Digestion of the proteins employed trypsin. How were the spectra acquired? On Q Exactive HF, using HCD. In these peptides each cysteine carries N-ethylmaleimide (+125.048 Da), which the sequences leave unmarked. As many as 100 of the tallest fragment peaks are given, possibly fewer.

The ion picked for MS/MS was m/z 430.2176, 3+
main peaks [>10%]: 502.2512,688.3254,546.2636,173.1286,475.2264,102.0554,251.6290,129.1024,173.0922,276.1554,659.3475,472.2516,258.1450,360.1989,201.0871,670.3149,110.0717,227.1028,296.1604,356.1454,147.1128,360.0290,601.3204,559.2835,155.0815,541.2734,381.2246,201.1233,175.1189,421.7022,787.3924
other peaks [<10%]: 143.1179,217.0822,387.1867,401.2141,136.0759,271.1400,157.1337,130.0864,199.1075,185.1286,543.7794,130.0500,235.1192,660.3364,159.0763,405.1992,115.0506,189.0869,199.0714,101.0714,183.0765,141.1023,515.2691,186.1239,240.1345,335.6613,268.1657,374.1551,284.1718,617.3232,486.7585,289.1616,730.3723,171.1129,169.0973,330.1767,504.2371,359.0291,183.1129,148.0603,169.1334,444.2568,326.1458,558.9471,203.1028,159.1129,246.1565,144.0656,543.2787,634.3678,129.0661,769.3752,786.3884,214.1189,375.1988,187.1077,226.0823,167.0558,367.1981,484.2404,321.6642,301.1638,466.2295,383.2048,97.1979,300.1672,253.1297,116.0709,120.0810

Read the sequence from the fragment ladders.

Precursor at m/z 430.2176 and 3+, hence neutral mass 1287.631 Da.

From a start of water plus a proton (19.018), the y ions read from the C-terminal end:
y1 147.1128: +128.0950 = K
y2 276.1554: +129.0426 = E
y3 405.1992: +129.0438 = E
y4 502.2512: +97.0520 = P
y5 601.3204: +99.0692 = V
From the last y ion to the intact peptide (MH+): 687.32 = an unread stretch

b ions, from the N-terminus, starting at a proton (1.007):
b2 186.1239: +185.1166 = possibly G + K (order not shown)
b(n) 401.2141: +215.0902 = possibly N + T, or Q + S (order not shown)
b(n) 472.2516: +71.0375 = A
b(n) 559.2835: +87.0319 = S
b(n) 688.3254: +129.0419 = E
b(n) 787.3924: +99.0670 = V

So far the sequence reads <185.1166><215.0902>ASEVPEEK, with masses in place of the unread parts.

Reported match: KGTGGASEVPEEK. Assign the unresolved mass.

KG accounts for the 185.1166 gap (calc. 185.116).
TGG accounts for the 215.0902 gap (calc. 215.091).
The whole peptide comes to 1287.631 Da, against 1287.631 measured.

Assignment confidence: 0.99
Annotated peaks: E immonium (102.06), y1-H2O (129.10), y1-NH3 (130.09), y1 (147.11), b2-NH3 (169.10), b2 (186.12), y3 2+ (203.10), y4 2+ (251.63), y2-H2O (258.15), b7-H2O 2+ (271.14), y2 (276.16), y5 2+ (301.16), b8-H2O 2+ (335.66), internal PEE (356.15), b5-H2O (383.20), y3-H2O (387.19), b5 (401.21), y3 (405.20), a6 (444.26), b6 (472.25), y4-H2O (484.24), y4 (502.25), b7-H2O (541.27), b7 (559.28), y5 (601.32), b8-H2O (670.31), b8 (688.33), b9 (787.39)